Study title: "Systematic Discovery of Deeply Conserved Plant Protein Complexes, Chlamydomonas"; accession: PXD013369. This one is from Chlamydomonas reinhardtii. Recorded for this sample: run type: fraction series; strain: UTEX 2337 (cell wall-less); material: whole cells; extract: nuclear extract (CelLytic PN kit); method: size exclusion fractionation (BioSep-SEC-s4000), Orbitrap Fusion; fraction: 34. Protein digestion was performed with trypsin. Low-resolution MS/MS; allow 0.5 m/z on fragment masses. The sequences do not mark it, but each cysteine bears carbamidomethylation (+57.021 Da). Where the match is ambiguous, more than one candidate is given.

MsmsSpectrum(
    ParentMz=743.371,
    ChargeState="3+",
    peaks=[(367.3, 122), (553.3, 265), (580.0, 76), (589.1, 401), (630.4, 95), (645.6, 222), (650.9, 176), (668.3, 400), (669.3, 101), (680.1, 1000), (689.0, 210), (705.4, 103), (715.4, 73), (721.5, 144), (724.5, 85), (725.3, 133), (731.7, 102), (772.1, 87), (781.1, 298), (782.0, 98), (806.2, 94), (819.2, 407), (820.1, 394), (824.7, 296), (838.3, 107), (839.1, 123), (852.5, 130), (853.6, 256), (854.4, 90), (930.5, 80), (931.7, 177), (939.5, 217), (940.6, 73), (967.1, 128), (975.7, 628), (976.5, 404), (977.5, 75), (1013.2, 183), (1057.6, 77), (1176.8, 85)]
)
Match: DASLGGKDSVFVISLADGEYGK
Conf.: 90%
Elemental formula: C98H154N24O35 | Share of listed intensity explained: 51% | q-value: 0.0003 | Source protein: Methanethiol oxidase (CHLRE_13g585000v5, A0A2K3D0M7) | Position in protein: 52-73 | Taxon: Chlamydomonas reinhardtii
Annotated peaks: 367.3 [y3+] | 553.3 [y5+] | 580.0 [b12-H2O++] | 589.1 [b12++] | 645.6 [b13++] | 668.3 [y6+] | 669.3 [y6+ iso1] | 680.1 [b14-H2O++] | 689.0 [b14++] | 705.4 [y21+++] | 772.1 [b16-H2O++] | 781.1 [b16++] | 838.3 [b17++] | 852.5 [y8+] | 930.5 [b10+] | 931.7 [b19++] | 939.5 [y9+] | 940.6 [y9+ iso1] | 1176.8 [b12+]